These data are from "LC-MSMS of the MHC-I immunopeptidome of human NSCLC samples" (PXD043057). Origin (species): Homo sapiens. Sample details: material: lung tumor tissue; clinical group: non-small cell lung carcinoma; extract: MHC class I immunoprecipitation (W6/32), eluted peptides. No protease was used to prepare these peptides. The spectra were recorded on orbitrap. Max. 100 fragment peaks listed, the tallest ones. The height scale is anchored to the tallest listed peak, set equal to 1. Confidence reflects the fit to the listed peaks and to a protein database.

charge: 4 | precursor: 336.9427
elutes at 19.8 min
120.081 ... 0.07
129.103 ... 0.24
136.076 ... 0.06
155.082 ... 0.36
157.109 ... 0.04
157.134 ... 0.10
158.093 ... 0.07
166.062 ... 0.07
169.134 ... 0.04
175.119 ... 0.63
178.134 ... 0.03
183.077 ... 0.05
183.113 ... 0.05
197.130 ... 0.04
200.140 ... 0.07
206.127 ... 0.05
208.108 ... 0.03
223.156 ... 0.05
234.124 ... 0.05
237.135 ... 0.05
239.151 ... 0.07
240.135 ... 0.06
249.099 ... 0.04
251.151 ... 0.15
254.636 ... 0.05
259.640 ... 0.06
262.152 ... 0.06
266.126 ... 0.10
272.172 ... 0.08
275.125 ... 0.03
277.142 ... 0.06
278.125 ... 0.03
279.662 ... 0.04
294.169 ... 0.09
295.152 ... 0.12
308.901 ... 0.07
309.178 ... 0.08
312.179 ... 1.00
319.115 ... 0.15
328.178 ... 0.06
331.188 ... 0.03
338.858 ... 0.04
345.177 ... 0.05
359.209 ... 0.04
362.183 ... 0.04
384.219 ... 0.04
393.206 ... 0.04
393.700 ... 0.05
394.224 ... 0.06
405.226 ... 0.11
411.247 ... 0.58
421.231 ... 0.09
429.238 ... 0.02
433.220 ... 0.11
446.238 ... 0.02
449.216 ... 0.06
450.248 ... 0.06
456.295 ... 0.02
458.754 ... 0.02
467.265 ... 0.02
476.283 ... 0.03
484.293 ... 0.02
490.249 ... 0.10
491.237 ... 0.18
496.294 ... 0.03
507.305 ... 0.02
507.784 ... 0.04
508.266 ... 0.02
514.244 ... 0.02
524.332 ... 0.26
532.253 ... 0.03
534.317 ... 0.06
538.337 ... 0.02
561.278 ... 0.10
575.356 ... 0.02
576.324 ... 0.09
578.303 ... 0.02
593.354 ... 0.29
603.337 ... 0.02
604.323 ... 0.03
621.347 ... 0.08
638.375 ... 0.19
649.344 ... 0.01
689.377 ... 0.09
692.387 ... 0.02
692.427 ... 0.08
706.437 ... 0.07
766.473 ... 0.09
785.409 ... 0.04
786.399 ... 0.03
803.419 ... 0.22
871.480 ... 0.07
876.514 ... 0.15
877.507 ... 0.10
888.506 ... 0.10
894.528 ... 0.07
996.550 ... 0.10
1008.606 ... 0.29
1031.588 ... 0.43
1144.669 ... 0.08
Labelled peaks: 175.119 = y1 +R | 312.179 = y2 +H | 411.247 = y3 +V | 206.127 = y3(2+) | 524.332 = y4 +I | 638.375 = y5 +N | 766.473 = y6 +K | 894.528 = y7 +Q | 1031.588 = y8 +H | 1144.669 = y9 +L | 157.109 = y1-H2O | 158.093 = y1-NH3 | 294.169 = y2-H2O | 295.152 = y2-NH3 | 394.224 = y3-NH3 | 507.305 = y4-NH3 | 621.347 = y5-NH3 | 877.507 = y7-NH3 | 507.784 = y8-NH3(2+) | 183.077 = b2-H2O | 433.220 = b4-H2O | 561.278 = b5-H2O | 689.377 = b6-H2O | 803.419 = b7-H2O | 458.754 = b8-H2O(2+) | 223.156 = internal LH-CO | 237.135 = internal VH | 251.151 = internal LH | 266.126 = internal HQ | 450.248 = internal ALHQ | 508.266 = internal HQKN
Suggested sequence: EALHQKNIVHR
Confidence: 99%
PTMs: none | Calculated mass: 1343.7422 Da | Precursor error: -0.4 ppm | Share of listed intensity explained: 51% | Bond coverage: 9 of 10 | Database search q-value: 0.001 | Protein: Serine/threonine-protein kinase 40 (STK40, Q8N2I9) | Location: 186-196 | Protein's organism: Homo sapiens | Observed mass: 1343.742 Da | Stretches of unproven order: E1-A2